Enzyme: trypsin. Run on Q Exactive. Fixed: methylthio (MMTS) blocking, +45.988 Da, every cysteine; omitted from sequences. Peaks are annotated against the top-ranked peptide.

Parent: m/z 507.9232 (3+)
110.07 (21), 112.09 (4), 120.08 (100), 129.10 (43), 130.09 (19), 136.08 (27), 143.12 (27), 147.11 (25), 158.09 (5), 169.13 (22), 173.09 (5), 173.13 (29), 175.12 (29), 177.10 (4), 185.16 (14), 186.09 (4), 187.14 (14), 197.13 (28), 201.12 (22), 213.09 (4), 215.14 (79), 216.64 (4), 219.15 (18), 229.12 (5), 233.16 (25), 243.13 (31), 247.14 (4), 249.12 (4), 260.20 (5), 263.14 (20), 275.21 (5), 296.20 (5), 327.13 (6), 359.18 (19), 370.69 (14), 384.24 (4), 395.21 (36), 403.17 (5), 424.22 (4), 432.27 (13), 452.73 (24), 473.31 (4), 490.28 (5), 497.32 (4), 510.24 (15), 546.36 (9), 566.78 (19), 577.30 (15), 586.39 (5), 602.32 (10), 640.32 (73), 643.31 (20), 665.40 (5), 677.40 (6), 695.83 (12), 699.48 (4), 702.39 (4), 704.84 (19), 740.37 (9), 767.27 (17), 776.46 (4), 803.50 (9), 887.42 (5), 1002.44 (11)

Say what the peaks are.
175.12 (y1 +R), 432.27 (y3 +TR), 216.64 (y3^2), 395.21 (y6^2 +IED), 452.73 (y7^2 +D), 510.24 (y8^2 +D), 566.78 (y9^2 +I), 640.32 (y10^2 +F), 704.84 (y11^2 +E), 243.13 (b2 +LE), 158.09 (y1-17), 887.42 (y7-17), 1002.44 (y8-17), 695.83 (y11-18^2), 215.14 (a2), 201.12 (int ID-28), 229.12 (int ID), 112.09 (imm R-17), 120.08 (imm F)

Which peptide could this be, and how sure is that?
LEFIDDIEDTRR
Est. probability: 99%
Not ruled out: nothing close